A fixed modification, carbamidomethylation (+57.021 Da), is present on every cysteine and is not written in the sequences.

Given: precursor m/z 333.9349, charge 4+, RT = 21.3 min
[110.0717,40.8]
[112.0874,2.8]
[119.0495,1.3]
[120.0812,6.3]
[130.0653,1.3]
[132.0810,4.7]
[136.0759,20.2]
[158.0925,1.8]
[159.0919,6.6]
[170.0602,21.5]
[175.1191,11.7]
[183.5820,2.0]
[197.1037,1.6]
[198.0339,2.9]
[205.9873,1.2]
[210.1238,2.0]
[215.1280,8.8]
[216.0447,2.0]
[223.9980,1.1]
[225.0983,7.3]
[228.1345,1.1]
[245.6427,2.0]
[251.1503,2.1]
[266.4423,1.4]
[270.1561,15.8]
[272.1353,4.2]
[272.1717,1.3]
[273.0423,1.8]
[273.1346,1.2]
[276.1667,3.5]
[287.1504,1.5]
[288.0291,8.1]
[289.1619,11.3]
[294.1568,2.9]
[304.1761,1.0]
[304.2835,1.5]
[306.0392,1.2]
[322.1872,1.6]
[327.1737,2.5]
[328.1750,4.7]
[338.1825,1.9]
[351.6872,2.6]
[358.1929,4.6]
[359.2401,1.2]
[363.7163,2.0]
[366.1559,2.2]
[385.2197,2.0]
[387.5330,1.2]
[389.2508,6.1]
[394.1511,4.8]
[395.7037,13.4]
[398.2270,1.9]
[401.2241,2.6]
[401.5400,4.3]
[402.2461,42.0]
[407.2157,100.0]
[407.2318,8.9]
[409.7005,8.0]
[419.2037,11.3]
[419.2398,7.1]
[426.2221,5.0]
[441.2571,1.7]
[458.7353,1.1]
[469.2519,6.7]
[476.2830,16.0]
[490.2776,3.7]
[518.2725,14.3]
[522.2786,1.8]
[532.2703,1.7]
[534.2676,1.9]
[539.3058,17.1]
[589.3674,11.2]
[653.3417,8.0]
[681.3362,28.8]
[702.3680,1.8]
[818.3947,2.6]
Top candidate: IFRDVYHLNR
Confidence: 99%
Lower-ranked matches: none in contention
Modifications: none
Formula: C61H93N19O15
Precursor error: +0.5 ppm
Share of listed intensity explained: 57%
Bonds covered: 9 of 9
Species: Homo sapiens
Neutral mass: 1331.710 Da
What each peak is: 407.2157 -> y9^3+; 402.2461 -> y3; 110.0717 -> H immonium; 136.0759 -> Y immonium; 539.3058 -> y4; 270.1561 -> y4^2+; 518.2725 -> internal-FRDV; 175.1191 -> y1; 289.1619 -> y2; 419.2037 -> internal-FRD; 120.0812 -> F immonium; 358.1929 -> y8^3+; 272.1353 -> y2-17; 112.0874 -> R-17 immonium; 351.6872 -> y5^2+; 401.2241 -> y6^2+; 251.1503 -> internal-HL; 385.2197 -> y3-17; 534.2676 -> internal-RDVY; 158.0925 -> y1-17; 702.3680 -> y5; 522.2786 -> y4-17; 458.7353 -> y7^2+; 228.1345 -> internal-LN; 304.1761 -> internal-FR

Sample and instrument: Organism: Homo sapiens. Experimental condition: strain: U2OS; material: cells; method: Q Exactive HF; fraction: F6. Enzyme used for proteolysis: trypsin. The peptide ions were fragmented by HCD.